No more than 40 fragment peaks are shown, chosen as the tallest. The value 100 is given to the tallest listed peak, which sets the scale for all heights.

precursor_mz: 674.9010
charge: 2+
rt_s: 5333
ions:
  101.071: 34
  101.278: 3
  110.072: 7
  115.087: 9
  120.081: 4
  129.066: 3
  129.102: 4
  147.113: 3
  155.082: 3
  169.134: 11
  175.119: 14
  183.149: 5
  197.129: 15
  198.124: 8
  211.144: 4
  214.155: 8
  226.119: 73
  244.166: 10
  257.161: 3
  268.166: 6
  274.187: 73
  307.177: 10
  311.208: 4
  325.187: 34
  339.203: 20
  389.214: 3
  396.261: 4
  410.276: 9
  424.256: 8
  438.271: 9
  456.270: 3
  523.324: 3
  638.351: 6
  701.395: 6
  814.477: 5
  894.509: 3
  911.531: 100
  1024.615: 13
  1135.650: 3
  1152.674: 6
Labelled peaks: 101.071 [immonium Q] | 169.134 [a(2)] | 175.119 [y(1)] | 183.149 [int(IP-CO)] | 197.129 [b(2)] | 198.124 [int(PQ-CO)] | 211.144 [int(IP)] | 226.119 [int(PQ)] | 257.161 [y(2)-NH3] | 274.187 [y(2)] | 307.177 [b(3)-H2O] | 325.187 [b(3)] | 339.203 [int(PQI)] | 389.214 [y(3)] | 410.276 [a(4)] | 424.256 [int(PLNV)] | 438.271 [b(4)] | 456.270 [y(8)^2] | 523.324 [int(PLNVV)] | 638.351 [int(PLNVVD)] | 701.395 [y(6)] | 814.477 [y(7)] | 894.509 [y(8)-NH3] | 911.531 [y(8)] | 1024.615 [y(9)] | 1135.650 [y(10)-NH3] | 1152.674 [y(10)]
Rank 1: VPQIPLNVVDVR 99%
Modifications: none
Molecular formula: C61H105N17O17
Share of listed intensity explained: 88%
Backbone bonds with an ion: 8 of 11
Observed mass: 1347.787 Da
Order not shown by the fragments: V1-P2, N7-V9

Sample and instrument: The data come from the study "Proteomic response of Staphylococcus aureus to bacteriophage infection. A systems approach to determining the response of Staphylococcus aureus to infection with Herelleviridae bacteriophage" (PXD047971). Derived from Staphylococcus aureus. Recorded for this sample: strain: SA191REV (sequence type 239); material: cells; medium: LB. The peptides result from digestion with trypsin. For these measurements the instrument was Q Exactive HF.